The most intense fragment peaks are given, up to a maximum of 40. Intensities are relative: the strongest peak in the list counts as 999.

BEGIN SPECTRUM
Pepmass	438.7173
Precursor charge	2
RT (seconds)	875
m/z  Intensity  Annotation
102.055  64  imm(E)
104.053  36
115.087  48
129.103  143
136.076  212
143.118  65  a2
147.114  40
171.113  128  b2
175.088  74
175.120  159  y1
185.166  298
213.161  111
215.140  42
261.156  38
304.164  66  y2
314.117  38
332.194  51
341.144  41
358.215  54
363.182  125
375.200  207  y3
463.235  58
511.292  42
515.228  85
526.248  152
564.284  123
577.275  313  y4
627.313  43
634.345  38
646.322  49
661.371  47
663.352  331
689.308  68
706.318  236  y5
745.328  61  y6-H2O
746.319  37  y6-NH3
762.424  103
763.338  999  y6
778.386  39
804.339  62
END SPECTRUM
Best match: LGEW(ox)AER, good, 90%
Modified residues: oxidation on W4 | Elemental formula: C38H57N11O13 | Monoisotopic mass: 875.4137 Da | Precursor error: +7.2 ppm | Intensity explained: 47% | Cleavages seen: 6 of 6 | Order not shown by the fragments: none

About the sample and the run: The study covers Nitratidesulfovibrio vulgaris str. Hildenborough and Methanococcus maripaludis S2. The sample: material: whole cells; medium: CCMA medium, anaerobic, 37 °C; time: stationary phase. Digest: trypsin. Fragment spectra were generated by HCD and measured on Orbitrap Exploris 480.